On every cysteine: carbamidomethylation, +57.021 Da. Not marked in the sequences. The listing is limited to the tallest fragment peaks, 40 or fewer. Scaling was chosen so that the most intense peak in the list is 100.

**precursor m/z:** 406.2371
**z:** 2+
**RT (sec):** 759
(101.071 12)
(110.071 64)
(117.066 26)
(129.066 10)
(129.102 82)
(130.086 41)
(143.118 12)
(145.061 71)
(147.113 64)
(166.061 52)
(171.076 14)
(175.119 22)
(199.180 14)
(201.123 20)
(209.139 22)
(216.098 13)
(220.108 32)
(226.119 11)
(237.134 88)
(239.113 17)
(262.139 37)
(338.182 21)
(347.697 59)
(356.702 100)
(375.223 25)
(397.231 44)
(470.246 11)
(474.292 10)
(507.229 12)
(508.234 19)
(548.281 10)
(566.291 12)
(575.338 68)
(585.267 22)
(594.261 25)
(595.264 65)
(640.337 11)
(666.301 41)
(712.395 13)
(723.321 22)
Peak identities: {"147.113": "y1 +K", "262.139": "y2 +D", "375.223": "y3 +I", "474.292": "y4 +V", "575.338": "y5 +T", "712.395": "y6 +H", "356.702": "y6^2", "237.134": "b2 +VH", "338.182": "b3 +T", "129.102": "y1-H2O", "130.086": "y1-NH3", "347.697": "y6-H2O^2", "209.139": "a2", "397.231": "prec-H2O^2", "201.123": "internal-TV", "239.113": "internal-HT", "110.071": "immonium H"}
Candidate: VHTVIDK, 95%
PTMs: none; Error: -0.4 ppm; Intensity explained: 59%; Cleavages seen: 6 of 6; Order not fixed by the main ion series: none

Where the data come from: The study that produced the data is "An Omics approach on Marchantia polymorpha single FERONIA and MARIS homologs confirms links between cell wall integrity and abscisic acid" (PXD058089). Taxon: Marchantia polymorpha. Sample details: run type: fraction series; material: thallus with rhizoids; pooled conditions: Tak-1, Tak-2, Mpfer-1, Mpmri-1; extract: strong cation exchange fractionation; fraction: SCX fraction 8. Digested with trypsin. Fragmentation: HCD; instrument: Q Exactive Plus.